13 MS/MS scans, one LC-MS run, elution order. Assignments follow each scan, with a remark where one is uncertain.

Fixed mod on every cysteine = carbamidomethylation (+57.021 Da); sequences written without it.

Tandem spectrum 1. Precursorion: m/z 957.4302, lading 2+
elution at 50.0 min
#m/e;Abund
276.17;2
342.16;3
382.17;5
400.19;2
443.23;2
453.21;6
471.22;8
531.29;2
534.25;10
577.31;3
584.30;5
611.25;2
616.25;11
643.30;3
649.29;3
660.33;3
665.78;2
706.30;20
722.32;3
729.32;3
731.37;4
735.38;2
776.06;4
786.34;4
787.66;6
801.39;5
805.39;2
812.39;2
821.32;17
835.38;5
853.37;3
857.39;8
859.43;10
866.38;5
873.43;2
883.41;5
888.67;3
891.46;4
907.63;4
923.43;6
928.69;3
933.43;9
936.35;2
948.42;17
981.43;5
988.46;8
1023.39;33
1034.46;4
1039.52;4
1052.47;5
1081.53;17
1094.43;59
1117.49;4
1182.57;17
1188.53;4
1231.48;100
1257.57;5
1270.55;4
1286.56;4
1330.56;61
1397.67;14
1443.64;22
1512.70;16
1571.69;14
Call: EAAAGAIVHASDN[+0.9840]GDEETR - high
Modified residues: deamidation on N13
Error: +3.1 ppm
Precursor neutral mass: 1912.846 Da
Order not fixed by the main ion series: E1-A2, T18-R19
Marked peaks: 276.17 is y2, 382.17 is b5-H2O, 400.19 is b5, 443.23 is a6, 453.21 is b6-H2O, 471.22 is b6, 534.25 is y4, 584.30 is b7, 616.25 is y11++, 649.29 is y5, 665.78 is y12++, 706.30 is y6, 722.32 is y13++, 786.34 is y15++, 821.32 is y7, 857.39 is y17++, 891.46 is b10, 936.35 is y8, 948.42 is prec-H2O++, 1023.39 is y9, 1094.43 is y10, 1231.48 is y11, 1330.56 is y12, 1443.64 is y13, 1571.69 is y15

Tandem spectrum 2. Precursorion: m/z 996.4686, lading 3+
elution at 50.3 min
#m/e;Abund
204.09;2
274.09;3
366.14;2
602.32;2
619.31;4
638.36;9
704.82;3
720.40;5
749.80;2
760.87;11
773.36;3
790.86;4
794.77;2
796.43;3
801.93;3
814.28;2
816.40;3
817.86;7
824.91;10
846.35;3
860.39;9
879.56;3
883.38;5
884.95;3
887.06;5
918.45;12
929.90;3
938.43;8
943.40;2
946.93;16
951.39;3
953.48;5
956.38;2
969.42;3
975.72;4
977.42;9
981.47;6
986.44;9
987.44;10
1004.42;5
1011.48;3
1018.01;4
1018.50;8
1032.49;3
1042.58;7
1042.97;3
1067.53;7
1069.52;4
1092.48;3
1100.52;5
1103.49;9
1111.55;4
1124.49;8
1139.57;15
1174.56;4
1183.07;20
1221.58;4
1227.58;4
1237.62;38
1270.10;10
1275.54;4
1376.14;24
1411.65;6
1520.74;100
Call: M[+15.9949]SPDSSSGSVESAVKPGEPASGESAPTGHVK at M+2 - fairly high
Modified residues: oxidation on M1
Precursor neutral mass: 2986.384 Da (M+2 peak)
Order not fixed by the main ion series: M1-S2, P3-D4, G8-S9, S12-V14, P16-E18, P19-A20, S21-E23, S24-A25, P26-K31
Marked peaks: 619.31 is y13++, 638.36 is y6, 760.87 is y16++, 796.43 is y8, 816.40 is y17-NH3++, 824.91 is y17++, 951.39 is b10, 953.48 is y20++, 1018.01 is y21++, 1067.53 is y22++, 1069.52 is y11, 1139.57 is y24++, 1174.56 is y25-NH3++, 1183.07 is y25++, 1237.62 is y13, 1270.10 is y27++, 1376.14 is y29++, 1411.65 is b30-NH3++, 1520.74 is y16

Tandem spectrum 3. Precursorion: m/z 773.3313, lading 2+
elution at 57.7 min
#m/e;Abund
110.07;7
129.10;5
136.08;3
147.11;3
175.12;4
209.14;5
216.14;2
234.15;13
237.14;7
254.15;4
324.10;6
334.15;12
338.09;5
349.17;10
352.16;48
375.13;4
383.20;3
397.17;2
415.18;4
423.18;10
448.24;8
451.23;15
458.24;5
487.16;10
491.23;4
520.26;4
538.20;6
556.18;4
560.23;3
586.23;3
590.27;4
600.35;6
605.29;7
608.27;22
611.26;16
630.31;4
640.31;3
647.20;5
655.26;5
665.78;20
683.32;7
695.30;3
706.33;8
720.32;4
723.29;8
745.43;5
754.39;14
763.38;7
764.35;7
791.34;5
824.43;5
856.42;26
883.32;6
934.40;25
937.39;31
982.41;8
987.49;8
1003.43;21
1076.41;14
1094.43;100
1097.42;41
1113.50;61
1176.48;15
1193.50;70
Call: DVHVCYYCVDSK at M+1 - high
Modified residues: only the fixed ones
Precursor neutral mass: 1544.648 Da (M+1 peak)
Order not fixed by the main ion series: D1-V2
Marked peaks: 110.07 is H immonium, 129.10 is y1-H2O, 136.08 is Y immonium, 147.11 is y1, 209.14 is int. VH-CO, 216.14 is y2-H2O, 234.15 is y2, 237.14 is int. VH, 324.10 is int. CY, 334.15 is b3-H2O, 349.17 is y3, 352.16 is b3, 375.13 is int. CVD, 397.17 is int. HVC, 448.24 is y4, 451.23 is b4, 487.16 is int. CYY, 538.20 is int. YCVD, 560.23 is int. HVCY, 586.23 is int. VCYY, 590.27 is y5-H2O, 608.27 is y5, 611.26 is b5, 647.20 is int. CYYC, 665.78 is y10++, 934.40 is y7, 937.39 is b7, 1076.41 is y8-H2O, 1094.43 is y8, 1097.42 is b8, 1176.48 is y9-NH3, 1193.50 is y9

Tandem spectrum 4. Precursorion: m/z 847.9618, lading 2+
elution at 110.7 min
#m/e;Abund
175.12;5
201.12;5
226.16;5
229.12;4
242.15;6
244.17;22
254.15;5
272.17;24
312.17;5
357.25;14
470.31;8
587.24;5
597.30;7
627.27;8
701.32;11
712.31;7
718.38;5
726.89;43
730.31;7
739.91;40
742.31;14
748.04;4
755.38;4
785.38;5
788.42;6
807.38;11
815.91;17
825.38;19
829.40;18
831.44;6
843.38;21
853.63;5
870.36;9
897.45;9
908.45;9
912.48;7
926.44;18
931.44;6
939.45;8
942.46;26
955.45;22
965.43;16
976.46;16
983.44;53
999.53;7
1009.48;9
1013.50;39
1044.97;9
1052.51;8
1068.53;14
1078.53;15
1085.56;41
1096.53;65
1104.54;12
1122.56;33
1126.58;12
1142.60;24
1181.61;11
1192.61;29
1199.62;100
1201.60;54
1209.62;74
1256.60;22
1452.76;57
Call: LQPGVGGSGDDQLLLPK at M+1 - medium
Precursor neutral mass: 1693.909 Da (M+1 peak)
Marked peaks: 226.16 is y2-H2O, 242.15 is b2, 244.17 is y2, 254.15 is int. PGV, 357.25 is y3, 718.38 is y15-NH3++, 726.89 is y15++, 955.45 is a11, 965.43 is b11-H2O, 983.44 is b11, 1142.60 is y11, 1181.61 is y12-H2O, 1199.62 is y12, 1452.76 is y15

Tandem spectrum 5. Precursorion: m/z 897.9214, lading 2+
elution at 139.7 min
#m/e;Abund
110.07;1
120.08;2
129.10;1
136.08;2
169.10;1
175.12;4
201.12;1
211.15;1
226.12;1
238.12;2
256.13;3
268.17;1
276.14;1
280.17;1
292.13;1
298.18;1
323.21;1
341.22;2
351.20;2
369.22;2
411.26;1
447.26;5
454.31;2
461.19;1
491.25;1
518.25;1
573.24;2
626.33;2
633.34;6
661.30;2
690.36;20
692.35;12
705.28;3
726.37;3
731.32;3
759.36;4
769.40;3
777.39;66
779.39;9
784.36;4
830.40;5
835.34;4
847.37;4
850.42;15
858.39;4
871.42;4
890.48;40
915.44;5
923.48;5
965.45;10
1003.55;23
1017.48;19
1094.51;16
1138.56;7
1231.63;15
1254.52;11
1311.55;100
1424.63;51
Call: APSILGCEDASPAFMAR at M+2 - high
Modified residues: only the fixed ones
Precursor neutral mass: 1793.828 Da (M+2 peak)
Order not fixed by the main ion series: A1-P2, P12-A16
Marked peaks: 120.08 is F immonium, 169.10 is b2, 175.12 is y1, 201.12 is int. SI, 238.12 is b3-H2O, 256.13 is b3, 280.17 is int. PSI-H2O, 298.18 is int. PSI, 341.22 is a4, 351.20 is b4-H2O, 369.22 is b4, 411.26 is int. PSIL, 692.35 is y6, 779.39 is y7, 850.42 is y8, 965.45 is y9, 1094.51 is y10, 1254.52 is y11, 1311.55 is y12, 1424.63 is y13

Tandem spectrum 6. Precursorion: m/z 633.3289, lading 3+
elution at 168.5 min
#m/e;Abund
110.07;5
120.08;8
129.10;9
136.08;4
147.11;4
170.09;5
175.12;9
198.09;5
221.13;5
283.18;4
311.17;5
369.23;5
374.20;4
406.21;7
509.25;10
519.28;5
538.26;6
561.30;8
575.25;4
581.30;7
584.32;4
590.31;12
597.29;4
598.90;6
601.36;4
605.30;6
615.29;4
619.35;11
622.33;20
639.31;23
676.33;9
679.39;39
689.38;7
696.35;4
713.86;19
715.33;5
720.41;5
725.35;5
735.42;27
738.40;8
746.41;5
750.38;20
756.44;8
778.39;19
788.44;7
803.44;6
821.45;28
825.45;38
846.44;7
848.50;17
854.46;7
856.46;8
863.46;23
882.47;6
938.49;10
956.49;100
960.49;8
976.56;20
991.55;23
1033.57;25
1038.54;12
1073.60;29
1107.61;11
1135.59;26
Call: TFIEGGM[+15.9949]APQILINGYR at M+2 - high
Modified residues: oxidation on M7
Precursor neutral mass: 1896.965 Da (M+2 peak)
Order not fixed by the main ion series: T1-G6, M7-A8, N14-Y16
Marked peaks: 120.08 is F immonium, 136.08 is Y immonium, 175.12 is y1, 221.13 is a2, 509.25 is y4, 605.30 is b6, 622.33 is y5, 735.42 is y6, 848.50 is y7, 976.56 is y8, 1073.60 is y9

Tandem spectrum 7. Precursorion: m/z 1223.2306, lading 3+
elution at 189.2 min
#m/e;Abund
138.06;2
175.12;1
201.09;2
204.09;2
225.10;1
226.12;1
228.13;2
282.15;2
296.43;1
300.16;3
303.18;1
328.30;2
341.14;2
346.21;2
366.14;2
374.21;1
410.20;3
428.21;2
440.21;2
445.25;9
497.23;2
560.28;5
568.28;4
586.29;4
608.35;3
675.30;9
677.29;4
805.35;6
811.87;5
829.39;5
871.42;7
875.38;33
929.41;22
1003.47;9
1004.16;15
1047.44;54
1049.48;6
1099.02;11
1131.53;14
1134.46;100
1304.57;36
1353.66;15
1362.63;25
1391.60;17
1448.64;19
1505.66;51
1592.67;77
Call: EAVQSALEDPYTHFDISAVSGGSGISGDAEDDAAGAR at M+2 - low; EAVQSALEDPYTHFDISAVSGGSGLSGDAEDDAAGAR at M+2 - low
Precursor neutral mass: 3666.670 Da (M+2 peak)
Marked peaks for the first candidate: 175.12 is y1, 201.09 is b2, 228.13 is int. VQ, 282.15 is b3-H2O, 300.16 is b3, 303.18 is y3, 374.21 is y4, 410.20 is b4-H2O, 428.21 is b4, 445.25 is y5, 497.23 is b5-H2O, 560.28 is y6, 568.28 is b6-H2O, 586.29 is b6, 675.30 is y7, 875.38 is y9, 1047.44 is y11, 1134.46 is y12, 1304.57 is y14, 1391.60 is y15, 1448.64 is y16, 1505.66 is y17, 1592.67 is y18

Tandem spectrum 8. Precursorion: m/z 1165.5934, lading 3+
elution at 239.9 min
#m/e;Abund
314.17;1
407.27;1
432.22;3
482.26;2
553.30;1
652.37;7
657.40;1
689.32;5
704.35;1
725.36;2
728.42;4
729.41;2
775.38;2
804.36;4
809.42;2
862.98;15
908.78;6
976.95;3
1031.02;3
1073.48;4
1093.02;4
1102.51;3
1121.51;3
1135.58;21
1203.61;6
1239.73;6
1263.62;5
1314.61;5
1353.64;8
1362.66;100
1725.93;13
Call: ALELGVSVPPLVTASAGGSDILSTHSAASDAADAADR at M+2 - low
Precursor neutral mass: 3493.758 Da (M+2 peak)
Marked peaks: 314.17 is b3, 407.27 is int. VPPL, 432.22 is y4, 652.37 is b7-H2O, 689.32 is y7, 804.36 is y8, 1073.48 is y23++, 1353.64 is y29-H2O++, 1362.66 is y29++

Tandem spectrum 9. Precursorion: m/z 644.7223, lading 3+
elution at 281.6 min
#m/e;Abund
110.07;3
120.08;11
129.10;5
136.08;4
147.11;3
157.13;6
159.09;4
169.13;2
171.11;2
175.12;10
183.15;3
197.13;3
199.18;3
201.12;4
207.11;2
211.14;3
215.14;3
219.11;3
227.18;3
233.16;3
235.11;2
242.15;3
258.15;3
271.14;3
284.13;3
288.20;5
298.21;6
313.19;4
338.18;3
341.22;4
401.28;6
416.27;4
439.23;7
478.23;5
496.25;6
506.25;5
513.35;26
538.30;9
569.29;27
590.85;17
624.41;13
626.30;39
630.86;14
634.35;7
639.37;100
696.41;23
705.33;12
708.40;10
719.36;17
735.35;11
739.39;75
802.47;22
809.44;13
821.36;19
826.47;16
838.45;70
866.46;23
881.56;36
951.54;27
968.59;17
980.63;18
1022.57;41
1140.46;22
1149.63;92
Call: AILIKELQALVLGHQER at M+1 - high
Modified residues: none
Precursor neutral mass: 1931.145 Da (M+1 peak)
Order not fixed by the main ion series: A1-L3, I4-Q8, H14-E16
Marked peaks: 110.07 is H immonium, 157.13 is a2, 175.12 is y1, 298.21 is b3, 313.19 is int. LQA, 569.29 is y4, 626.30 is y5, 739.39 is y6, 838.45 is y7, 951.54 is y8, 980.63 is b9, 1022.57 is y9

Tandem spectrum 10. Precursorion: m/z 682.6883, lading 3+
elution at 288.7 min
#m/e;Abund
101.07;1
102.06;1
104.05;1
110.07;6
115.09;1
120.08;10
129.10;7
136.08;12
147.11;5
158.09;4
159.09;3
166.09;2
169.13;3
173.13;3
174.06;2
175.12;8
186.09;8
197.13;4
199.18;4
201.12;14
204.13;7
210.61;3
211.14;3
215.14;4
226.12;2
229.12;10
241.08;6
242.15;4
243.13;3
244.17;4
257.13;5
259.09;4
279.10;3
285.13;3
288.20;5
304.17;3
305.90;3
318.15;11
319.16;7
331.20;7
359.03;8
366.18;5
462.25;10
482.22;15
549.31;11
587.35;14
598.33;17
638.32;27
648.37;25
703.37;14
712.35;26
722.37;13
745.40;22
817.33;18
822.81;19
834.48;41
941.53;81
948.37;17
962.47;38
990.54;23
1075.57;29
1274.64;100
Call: NAAVVM[+15.9949]AVAQLYW[+31.9898]HISPK - very low
Precursor neutral mass: 2045.043 Da
Marked peaks: 101.07 is Q immonium, 104.05 is M immonium, 110.07 is H immonium, 129.10 is y1-H2O, 136.08 is Y immonium, 147.11 is y1, 158.09 is a2, 159.09 is W immonium, 186.09 is b2, 242.15 is int. AAV, 244.17 is y2, 257.13 is b3, 318.15 is int. VM[+15.9949]A, 331.20 is y3, 962.47 is y7, 1075.57 is y8, 1274.64 is y10

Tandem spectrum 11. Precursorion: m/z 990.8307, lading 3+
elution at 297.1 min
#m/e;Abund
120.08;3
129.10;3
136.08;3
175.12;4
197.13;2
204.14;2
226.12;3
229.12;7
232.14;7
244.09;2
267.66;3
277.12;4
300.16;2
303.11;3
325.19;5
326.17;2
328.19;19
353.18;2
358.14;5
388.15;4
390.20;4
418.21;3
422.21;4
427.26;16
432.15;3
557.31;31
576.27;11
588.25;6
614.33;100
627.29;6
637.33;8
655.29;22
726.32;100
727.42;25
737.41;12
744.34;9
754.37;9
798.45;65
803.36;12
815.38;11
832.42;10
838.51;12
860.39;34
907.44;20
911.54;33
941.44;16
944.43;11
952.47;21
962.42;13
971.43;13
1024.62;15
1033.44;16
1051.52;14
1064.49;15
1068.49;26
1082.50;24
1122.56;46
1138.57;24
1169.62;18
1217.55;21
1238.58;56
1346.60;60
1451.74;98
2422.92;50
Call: APPSACAAPTSAGVCAAEFELLAIGPLDGR at M+1 - fairly high
Modified residues: only the fixed ones
Precursor neutral mass: 2969.470 Da (M+1 peak)
Order not fixed by the main ion series: A1-S4, A5-A7, P9-A12, G13-V14, C15-E20, P26-D28
Marked peaks: 120.08 is F immonium, 175.12 is y1, 229.12 is int. LD, 232.14 is y2, 277.12 is int. EF, 303.11 is int. ACA, 325.19 is a4, 326.17 is int. PLD, 353.18 is b4, 390.20 is int. FEL, 427.26 is int. ELLA, 432.15 is int. CAAE, 557.31 is y5, 614.33 is y6, 655.29 is b7, 726.32 is b8, 727.42 is y7, 798.45 is y8, 907.44 is y17-NH3++, 911.54 is y9, 1024.62 is y10, 1064.49 is b12-H2O, 1082.50 is b12, 1122.56 is y22++, 1238.58 is b14

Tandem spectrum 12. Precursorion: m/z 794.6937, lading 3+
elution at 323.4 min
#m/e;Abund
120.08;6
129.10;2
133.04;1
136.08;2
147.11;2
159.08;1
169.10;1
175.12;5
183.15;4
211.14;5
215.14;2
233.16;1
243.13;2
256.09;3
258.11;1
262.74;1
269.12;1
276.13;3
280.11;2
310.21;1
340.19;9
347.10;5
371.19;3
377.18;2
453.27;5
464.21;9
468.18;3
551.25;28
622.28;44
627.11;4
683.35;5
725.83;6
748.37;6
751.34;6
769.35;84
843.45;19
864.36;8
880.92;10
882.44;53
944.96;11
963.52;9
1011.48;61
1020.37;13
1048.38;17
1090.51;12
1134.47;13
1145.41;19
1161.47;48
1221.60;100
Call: DACFQFQELPLELFASSSDR plus a sodium ion in place of a proton (+21.982 Da), site not determined - fairly high
Precursor neutral mass: 2381.059 Da
Marked peaks: 120.08 is F immonium, 133.04 is C(cam) immonium, 159.08 is a2, 175.12 is y1, 183.15 is int. LP-CO, 211.14 is int. LP, 215.14 is int. LE-CO, 243.13 is int. LE, 276.13 is int. FQ, 340.19 is int. PLE, 347.10 is b3, 377.18 is y3, 453.27 is int. LPLE, 464.21 is y4, 551.25 is y5, 622.28 is y6, 751.34 is y7-H2O, 769.35 is y7, 880.92 is y15++, 882.44 is y8, 944.96 is y16++, 1011.48 is y9, 1048.38 is b8, 1161.47 is b9, 1221.60 is y11

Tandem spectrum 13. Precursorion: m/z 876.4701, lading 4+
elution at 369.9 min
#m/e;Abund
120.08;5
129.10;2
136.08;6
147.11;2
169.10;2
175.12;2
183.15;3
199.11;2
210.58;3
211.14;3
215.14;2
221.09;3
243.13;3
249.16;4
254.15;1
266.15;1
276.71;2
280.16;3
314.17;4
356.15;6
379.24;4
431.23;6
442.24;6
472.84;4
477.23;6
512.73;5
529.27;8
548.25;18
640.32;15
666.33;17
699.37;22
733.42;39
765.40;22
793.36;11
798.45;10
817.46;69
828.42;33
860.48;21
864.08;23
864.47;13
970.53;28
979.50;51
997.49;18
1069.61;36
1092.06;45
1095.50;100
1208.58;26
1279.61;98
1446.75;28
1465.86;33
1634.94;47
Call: HTGLEIDEEALAYIEAIPAPISVVTAVGSIHTGK at M+1 - fairly high
Modified residues: none
Precursor neutral mass: 3501.851 Da (M+1 peak)
Order not fixed by the main ion series: H1-E9, Y13-I17, P18-A19, P20-V23, T25-A26, G28-I30, H31-G33
Marked peaks: 129.10 is y1-H2O, 136.08 is Y immonium, 147.11 is y1, 169.10 is int. PA, 183.15 is int. IP-CO, 211.14 is int. IP, 215.14 is int. LE-CO, 243.13 is int. LE, 266.15 is int. PAP, 314.17 is int. EAL, 379.24 is int. IPAP, 442.24 is y4, 477.23 is int. AYIE, 512.73 is b9++, 548.25 is b10++, 640.32 is b12++, 699.37 is y7, 733.42 is y15++, 798.45 is y8, 817.46 is y17++, 970.53 is y10, 1069.61 is y11, 1095.50 is b10, 1208.58 is b11, 1279.61 is b12, 1465.86 is y15

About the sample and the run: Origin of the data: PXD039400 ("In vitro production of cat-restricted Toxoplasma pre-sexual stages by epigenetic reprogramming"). The study's record names Homo sapiens and Toxoplasma gondii RH. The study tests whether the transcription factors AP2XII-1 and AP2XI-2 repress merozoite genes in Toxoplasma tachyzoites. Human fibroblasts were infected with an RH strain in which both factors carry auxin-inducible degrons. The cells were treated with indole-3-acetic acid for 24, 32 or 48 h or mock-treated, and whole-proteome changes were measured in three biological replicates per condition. Conditions of this sample: strain: RH AP2XII-1 mAID / AP2XI-2 mAID; material: infected human foreskin fibroblast cells; genotype: AP2XII-1 and AP2XI-2 conditional double knockdown (auxin-inducible degron); treatment: indole-3-acetic acid (AP2 depletion); time: 48 h; medium: DMEM with 10% fetal bovine serum. Protease used: trypsin. The peptides were measured on Q Exactive HF.